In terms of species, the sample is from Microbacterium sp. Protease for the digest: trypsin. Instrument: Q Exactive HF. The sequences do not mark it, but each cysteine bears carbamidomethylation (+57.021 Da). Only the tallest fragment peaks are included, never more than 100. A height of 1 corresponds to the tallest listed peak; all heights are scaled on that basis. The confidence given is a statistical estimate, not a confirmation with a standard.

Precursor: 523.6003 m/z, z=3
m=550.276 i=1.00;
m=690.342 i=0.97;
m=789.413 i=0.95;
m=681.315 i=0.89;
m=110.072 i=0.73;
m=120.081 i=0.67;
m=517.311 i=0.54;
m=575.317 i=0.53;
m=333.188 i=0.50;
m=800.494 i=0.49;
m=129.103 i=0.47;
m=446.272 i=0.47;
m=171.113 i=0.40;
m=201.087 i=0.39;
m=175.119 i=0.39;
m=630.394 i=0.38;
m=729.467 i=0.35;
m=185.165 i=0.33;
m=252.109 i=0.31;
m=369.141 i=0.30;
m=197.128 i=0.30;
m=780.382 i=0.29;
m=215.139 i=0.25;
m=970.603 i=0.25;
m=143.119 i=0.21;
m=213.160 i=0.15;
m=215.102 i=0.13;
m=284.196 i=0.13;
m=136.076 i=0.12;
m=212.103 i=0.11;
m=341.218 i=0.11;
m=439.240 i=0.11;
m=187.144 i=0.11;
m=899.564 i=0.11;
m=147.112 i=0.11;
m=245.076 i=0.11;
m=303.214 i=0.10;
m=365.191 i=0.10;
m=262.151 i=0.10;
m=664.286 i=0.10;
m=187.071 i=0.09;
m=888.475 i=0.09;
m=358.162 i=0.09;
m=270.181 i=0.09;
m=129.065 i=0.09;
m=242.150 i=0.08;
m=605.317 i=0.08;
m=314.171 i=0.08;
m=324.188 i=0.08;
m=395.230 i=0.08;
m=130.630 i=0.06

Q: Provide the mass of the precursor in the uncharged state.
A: First m/z − 1.00728, then × 3: 1567.779 Da.

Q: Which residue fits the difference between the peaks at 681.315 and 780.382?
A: The residue mass of valine (V) is 99.068, which matches the gap of 99.067.

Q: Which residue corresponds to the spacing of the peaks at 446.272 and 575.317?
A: The step is 129.045; glutamate (E) has residue mass 129.043 and matches it.

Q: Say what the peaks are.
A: {"110.072": "imm. H", "143.119": "IG-CO internal", "171.113": "IG internal", "175.119": "y1", "215.102": "VD internal", "245.076": "DE internal", "252.109": "b2", "262.151": "y2", "314.171": "VVD internal", "333.188": "y3", "358.162": "DEL internal", "365.191": "b3", "446.272": "y4", "550.276": "b5", "575.317": "y5", "664.286": "b6-NH3", "681.315": "b6", "690.342": "y6", "780.382": "b7", "789.413": "y7", "888.475": "y8"}

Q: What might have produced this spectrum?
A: HNIGQMVVDELASR, probability 99%
Looks chimeric with: EGAEIVAVAVIVDRK (3+, m/z 523.64): y1 147.112, b2 187.071, y2 303.214, y4 517.311, y5 630.394, y6 729.467, y7 800.494, y8 899.564, y9 970.603